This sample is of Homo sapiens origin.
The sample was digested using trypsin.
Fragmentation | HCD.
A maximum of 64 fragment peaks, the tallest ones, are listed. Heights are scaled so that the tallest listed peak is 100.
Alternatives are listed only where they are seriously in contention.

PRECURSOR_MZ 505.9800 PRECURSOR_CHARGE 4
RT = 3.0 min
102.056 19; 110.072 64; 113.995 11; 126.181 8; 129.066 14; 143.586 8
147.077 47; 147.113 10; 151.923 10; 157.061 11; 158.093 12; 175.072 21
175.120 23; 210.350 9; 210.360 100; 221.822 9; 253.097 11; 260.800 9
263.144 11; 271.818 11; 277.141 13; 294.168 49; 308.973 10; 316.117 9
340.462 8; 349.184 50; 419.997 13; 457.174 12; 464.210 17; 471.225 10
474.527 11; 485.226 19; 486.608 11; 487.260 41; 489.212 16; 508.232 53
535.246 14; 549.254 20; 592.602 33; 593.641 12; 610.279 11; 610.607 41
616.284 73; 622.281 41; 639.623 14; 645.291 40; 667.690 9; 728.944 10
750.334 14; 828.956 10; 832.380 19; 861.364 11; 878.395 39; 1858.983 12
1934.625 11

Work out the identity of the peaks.
imm(E)	102.056
imm(H)	110.072
internal-AG	129.066
a2	147.077
b2-H2O	157.061
y1-NH3	158.093
b2	175.072
y1	175.120
internal-RH	294.168
y3	349.184
y4	464.210
y9^2	508.232
y5	535.246
y16^3	592.602
y17^3	616.284
y6	622.281
y18^3	645.291
y7	750.334
y8-NH3	861.364
y8	878.395

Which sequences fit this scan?
SSAGERHGSHHQQSADSSR, high

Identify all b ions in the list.
b2.

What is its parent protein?
Filaggrin (FLG, P20930), residues 2324 to 2342.